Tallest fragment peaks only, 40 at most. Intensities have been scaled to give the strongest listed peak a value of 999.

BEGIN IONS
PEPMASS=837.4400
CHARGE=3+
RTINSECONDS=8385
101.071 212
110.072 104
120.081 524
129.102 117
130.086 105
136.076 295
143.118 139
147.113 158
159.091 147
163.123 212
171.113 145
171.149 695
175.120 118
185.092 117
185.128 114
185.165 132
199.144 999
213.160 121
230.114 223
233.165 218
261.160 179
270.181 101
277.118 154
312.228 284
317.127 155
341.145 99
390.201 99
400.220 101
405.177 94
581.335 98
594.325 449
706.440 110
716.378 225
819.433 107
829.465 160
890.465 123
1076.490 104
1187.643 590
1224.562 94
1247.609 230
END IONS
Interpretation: VVIFEQTQYDVPSLATHSAYLK selected as M+1 (very likely, 90%)
Elemental formula: C116H177N27O35 | Explained intensity: 75% | Source protein: Grainyhead-like protein 2 homolog (GRHL2, Q6ISB3) | Position in protein: 184-205 | Organism: Homo sapiens | Precursor neutral mass: 2509.298 Da (M+1 peak) | Residues whose order the peaks leave open: F4-V11, P12-L14, T16-H17, S18-L21
Ion assignments: 101.071 Imm-Q | 110.072 Imm-H | 120.081 Imm-F | 129.102 y1-H2O | 130.086 y1-NH3 | 136.076 Imm-Y | 147.113 y1 | 171.149 a2 | 185.092 internal PS | 185.128 internal LA | 185.165 internal VI-CO | 199.144 b2 | 213.160 internal VI | 230.114 internal QT | 233.165 internal IF-CO | 261.160 internal IF | 277.118 internal FE | 312.228 b3 | 390.201 internal IFE | 405.177 internal FEQ | 581.335 y5 | 594.325 y11^2+ | 819.433 y7 | 890.465 y8 | 1187.643 y11

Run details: Derived from Homo sapiens. Recorded for this sample: material: prostate tissue, formalin-fixed paraffin-embedded; method: Super-SILAC spike-in standard, SAX fractionation, Q Exactive; extract: whole cell protein extract, FASP digest. The peptides result from digestion with trypsin. These are HCD spectra.